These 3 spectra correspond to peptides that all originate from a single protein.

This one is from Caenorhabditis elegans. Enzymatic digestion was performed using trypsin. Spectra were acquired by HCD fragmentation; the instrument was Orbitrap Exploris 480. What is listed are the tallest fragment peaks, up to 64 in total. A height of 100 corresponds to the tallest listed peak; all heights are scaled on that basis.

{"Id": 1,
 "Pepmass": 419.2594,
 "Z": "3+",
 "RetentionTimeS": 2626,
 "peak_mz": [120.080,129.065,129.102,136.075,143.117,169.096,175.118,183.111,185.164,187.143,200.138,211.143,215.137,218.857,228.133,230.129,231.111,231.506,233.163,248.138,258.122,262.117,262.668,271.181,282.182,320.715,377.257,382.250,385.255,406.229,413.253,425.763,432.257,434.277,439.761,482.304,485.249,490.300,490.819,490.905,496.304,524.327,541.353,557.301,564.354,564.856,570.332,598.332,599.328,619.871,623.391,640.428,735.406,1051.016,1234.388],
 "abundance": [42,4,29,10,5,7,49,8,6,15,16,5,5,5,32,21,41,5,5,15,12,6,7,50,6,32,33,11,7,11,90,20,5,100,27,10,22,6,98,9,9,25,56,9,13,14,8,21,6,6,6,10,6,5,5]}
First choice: QFLNIVPLRR - confident, 99%
Matched peaks: 175.12: y1+ +R, 541.35: y4+ +PLR, 271.18: y4++, 640.43: y5+ +V, 320.72: y5++, 377.26: y6++ +I, 434.28: y7++ +N, 490.82: y8++ +L, 564.35: y9++ +F, 524.33: y4-NH3+, 262.67: y4-NH3++, 623.39: y5-NH3+, 425.76: y7-NH3++, 482.30: y8-NH3++, 258.12: b2-H2O+, 485.25: b4-H2O+, 598.33: b5-H2O+, 248.14: a2+, 413.25: precursor-H2O+++, 200.14: internal LN-CO, 211.14: internal PL, 228.13: internal LN, 120.08: immonium F, 564.86: y9++ iso1

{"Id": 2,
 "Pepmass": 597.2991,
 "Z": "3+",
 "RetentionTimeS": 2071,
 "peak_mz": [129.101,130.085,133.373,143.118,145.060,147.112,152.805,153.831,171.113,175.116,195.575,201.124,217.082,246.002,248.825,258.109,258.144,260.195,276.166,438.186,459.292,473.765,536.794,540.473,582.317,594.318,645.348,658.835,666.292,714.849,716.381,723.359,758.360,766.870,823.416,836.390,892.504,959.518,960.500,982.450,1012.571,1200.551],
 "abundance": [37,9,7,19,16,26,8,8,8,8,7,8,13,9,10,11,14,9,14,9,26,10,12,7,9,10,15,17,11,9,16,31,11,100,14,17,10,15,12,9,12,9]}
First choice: SGLSEEDLDKAADAQLK - confident, 99%
Matched peaks: 147.11: y1+ +K, 260.20: y2+ +L, 459.29: y4+ +AQ, 645.35: y6+ +AD, 716.38: y7+ +A, 959.52: y9+ +DK, 536.79: y10++ +L, 594.32: y11++ +D, 658.84: y12++ +E, 723.36: y13++ +E, 766.87: y14++ +S, 823.42: y15++ +L, 145.06: b2+ +SG, 258.14: b3+ +L, 666.29: b13++, 129.10: y1-H2O+, 130.09: y1-NH3+, 714.85: y13-NH3++, 758.36: y14-NH3++, 143.12: internal GL-CO, 171.11: internal GL, 201.12: internal LS, 217.08: internal SE, 258.11: internal AAD

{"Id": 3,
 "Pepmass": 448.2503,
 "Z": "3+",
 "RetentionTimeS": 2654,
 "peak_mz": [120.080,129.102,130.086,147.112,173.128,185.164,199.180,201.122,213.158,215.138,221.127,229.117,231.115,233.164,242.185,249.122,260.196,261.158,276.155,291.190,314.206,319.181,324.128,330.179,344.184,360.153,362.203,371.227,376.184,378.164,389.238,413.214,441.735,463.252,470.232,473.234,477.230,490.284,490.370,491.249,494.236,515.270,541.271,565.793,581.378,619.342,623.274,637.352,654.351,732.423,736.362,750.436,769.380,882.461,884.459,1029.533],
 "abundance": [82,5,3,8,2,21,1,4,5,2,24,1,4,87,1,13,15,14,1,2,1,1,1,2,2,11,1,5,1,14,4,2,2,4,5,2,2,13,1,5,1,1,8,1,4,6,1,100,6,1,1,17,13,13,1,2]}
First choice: LVTFIDLAGHEK - confident, 99%
Matched peaks: 147.11: y1+ +K, 276.16: y2+ +E, 413.21: y3+ +H, 470.23: y4+ +G, 541.27: y5+ +A, 654.35: y6+ +L, 769.38: y7+ +D, 882.46: y8+ +I, 441.74: y8++, 1029.53: y9+ +F, 515.27: y9++, 565.79: y10++ +T, 213.16: b2+ +LV, 314.21: b3+ +T, 129.10: y1-H2O+, 130.09: y1-NH3+, 376.18: y7-H2O++, 185.16: a2+, 324.13: internal GHE, 477.23: internal TFID, 120.08: immonium F

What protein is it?
GTP-binding protein cgp-1 (cgp-1, Q18905).

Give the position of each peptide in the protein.
SGLSEEDLDKAADAQLK (83-99), LVTFIDLAGHEK (227-238), QFLNIVPLRR (356-365).

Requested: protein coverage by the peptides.
They cover 39 of 613 residues (6%).